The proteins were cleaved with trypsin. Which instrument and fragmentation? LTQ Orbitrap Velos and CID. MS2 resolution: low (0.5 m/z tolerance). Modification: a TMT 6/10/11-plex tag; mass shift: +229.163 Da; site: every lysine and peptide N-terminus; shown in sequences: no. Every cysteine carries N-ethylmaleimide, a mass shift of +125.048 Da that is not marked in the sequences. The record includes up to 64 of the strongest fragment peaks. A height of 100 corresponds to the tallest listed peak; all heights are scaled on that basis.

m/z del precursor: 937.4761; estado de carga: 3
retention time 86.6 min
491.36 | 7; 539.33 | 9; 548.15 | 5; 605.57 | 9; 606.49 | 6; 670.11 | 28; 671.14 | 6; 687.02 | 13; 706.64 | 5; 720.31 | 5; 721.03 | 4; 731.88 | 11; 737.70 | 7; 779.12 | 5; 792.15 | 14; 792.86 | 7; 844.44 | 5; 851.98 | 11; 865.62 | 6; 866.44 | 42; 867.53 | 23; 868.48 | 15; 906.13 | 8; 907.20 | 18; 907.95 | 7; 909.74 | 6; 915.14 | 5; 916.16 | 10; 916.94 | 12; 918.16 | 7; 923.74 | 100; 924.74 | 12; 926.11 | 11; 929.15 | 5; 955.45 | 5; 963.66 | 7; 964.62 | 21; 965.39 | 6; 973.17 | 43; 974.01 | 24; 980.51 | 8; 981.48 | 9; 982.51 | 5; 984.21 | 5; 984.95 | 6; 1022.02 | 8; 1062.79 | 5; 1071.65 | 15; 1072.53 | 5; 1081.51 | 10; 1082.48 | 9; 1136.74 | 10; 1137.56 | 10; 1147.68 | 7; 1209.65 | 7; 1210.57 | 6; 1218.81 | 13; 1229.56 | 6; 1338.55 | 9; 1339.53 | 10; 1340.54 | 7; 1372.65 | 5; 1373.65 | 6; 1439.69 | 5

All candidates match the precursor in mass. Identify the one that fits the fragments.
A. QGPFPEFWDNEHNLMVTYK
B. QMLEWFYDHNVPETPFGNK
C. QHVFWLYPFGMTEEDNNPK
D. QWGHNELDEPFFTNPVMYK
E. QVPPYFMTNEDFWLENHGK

D
b and y ions matched to peaks: 4 for A, 3 for B, 1 for C, 18 for D and 1 for E.

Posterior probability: 0.99
Annotation:
y2: 539.33
y5: 866.44
y6: 980.51
y7: 1081.51
b6: 981.48
b8++: 605.57
b9: 1338.55
b11++: 792.15
b12++: 865.62
b13++: 916.16
b14++: 973.17
b17++: 1136.74
b4-H2O: 720.31
b9++ or y3: 670.11
y5 isotope: 867.53
b6 isotope: 982.51